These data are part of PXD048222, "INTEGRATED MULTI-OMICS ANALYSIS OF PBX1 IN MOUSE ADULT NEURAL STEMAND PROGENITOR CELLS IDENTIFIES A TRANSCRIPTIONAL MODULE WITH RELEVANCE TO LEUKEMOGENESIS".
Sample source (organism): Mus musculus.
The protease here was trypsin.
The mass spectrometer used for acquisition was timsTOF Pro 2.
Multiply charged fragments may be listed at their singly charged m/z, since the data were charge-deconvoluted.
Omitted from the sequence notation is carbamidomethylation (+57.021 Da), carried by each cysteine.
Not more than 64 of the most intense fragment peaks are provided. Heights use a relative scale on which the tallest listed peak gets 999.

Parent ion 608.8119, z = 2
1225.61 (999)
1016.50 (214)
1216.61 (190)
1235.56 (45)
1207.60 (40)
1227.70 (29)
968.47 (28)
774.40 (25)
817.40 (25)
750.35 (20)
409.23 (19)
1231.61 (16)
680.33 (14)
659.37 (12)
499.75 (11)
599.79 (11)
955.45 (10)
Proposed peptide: SLPAEEGNSGKK - 0.60
Marked peaks: 1016.50 is y10+, 1216.61 is p+, 499.75 is y10-H2O++